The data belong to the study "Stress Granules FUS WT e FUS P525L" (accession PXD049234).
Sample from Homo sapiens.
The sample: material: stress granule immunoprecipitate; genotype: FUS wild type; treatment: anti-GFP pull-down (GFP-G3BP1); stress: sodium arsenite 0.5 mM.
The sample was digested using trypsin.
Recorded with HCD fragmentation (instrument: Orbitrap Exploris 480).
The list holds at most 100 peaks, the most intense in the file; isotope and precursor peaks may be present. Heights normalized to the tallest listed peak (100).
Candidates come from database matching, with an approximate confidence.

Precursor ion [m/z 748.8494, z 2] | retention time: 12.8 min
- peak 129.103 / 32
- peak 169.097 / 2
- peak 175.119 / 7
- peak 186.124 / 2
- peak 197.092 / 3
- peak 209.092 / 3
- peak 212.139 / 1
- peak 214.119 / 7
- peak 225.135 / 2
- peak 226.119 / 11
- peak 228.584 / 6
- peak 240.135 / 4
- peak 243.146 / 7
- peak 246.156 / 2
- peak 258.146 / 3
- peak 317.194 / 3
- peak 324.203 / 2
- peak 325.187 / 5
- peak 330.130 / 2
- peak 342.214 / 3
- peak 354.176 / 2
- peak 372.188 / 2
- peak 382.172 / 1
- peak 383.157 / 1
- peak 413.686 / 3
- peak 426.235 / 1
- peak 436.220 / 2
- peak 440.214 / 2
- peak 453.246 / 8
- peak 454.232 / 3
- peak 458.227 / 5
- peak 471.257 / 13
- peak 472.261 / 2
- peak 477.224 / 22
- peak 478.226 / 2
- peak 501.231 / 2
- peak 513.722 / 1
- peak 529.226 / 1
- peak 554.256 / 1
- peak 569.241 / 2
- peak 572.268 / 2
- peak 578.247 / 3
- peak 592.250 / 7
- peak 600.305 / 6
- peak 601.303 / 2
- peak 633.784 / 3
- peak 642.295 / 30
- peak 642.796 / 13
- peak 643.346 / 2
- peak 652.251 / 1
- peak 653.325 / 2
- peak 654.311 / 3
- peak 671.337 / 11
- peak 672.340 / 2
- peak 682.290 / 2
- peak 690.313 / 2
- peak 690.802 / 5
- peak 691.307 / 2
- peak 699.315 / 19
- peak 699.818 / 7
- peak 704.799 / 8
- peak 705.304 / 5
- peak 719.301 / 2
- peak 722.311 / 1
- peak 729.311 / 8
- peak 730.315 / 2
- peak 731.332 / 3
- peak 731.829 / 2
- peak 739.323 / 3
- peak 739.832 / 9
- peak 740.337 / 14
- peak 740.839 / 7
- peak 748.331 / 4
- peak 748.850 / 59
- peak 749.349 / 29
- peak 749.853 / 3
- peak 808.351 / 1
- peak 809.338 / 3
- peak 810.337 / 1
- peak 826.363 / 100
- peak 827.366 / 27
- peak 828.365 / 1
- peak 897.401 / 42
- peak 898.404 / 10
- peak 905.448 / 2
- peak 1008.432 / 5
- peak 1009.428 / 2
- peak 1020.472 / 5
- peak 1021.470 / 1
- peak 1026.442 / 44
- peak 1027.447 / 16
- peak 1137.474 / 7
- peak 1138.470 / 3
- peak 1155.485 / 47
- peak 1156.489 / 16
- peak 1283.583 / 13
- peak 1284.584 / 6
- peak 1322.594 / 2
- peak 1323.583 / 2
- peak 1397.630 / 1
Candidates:
1. VNKEEAPHDC[Carbamidomethyl]AAR (0.99)
Modifications: carbamidomethylation on C10; Molecular formula: C60H97N21O22S; Monoisotopic mass: 1495.6838 Da; Share of listed intensity explained: 87%; Cleavages seen: 12 of 12; Source protein: m7GpppN-mRNA hydrolase (DCP2, Q8IU60); Species: Homo sapiens; Precursor neutral mass: 1495.684 Da
Assigned peaks: 175.12: y1, 246.16: y2, 317.19: y3, 477.22: y4, 592.25: y5, 729.31: y6, 826.36: y7, 413.69: y7(2+), 897.40: y8, 1026.44: y9, 513.72: y9(2+), 1155.49: y10, 578.25: y10(2+), 1283.58: y11, 642.30: y11(2+), 1397.63: y12, 699.32: y12(2+), 214.12: b2, 342.21: b3, 471.26: b4, 600.31: b5, 671.34: b6, 905.45: b8, 1020.47: b9, 808.35: y7-H2O, 809.34: y7-NH3, 1008.43: y9-H2O, 1137.47: y10-H2O, 569.24: y10-H2O(2+), 633.78: y11-NH3(2+), 690.31: y12-H2O(2+), 690.80: y12-NH3(2+), 197.09: b2-NH3, 324.20: b3-H2O, 325.19: b3-NH3, 453.25: b4-H2O, 454.23: b4-NH3, 653.33: b6-H2O, 654.31: b6-NH3, 186.12: a2, 643.35: a6, 740.34: prec-NH3(2+), 748.85: prec(2+), 169.10: internal AP, 240.14: internal KE-H2O, 243.15: internal NK, 258.15: internal KE, 330.13: internal EEA, 354.18: internal NKE-H2O, 372.19: internal NKE, 458.23: internal KEEA, 501.23: internal NKEE, 652.25: internal PHDC[Carbamidomethyl]AA, 472.26: b4 13C, 478.23: y4 13C, 601.30: b5 13C, 642.80: y11(2+) 13C, 672.34: b6 13C, 691.31: y12-NH3(2+) 13C, 699.82: y12(2+) 13C, 730.32: y6 13C, 740.84: prec-NH3(2+) 13C, 749.35: prec(2+) 13C, 749.85: prec(2+) 13C2, 810.34: y7-NH3 13C, 827.37: y7 13C, 828.37: y7 13C2, 898.40: y8 13C, 1009.43: y9-H2O 13C, 1021.47: b9 13C, 1027.45: y9 13C, 1138.47: y10-H2O 13C, 1156.49: y10 13C, 1284.58: y11 13C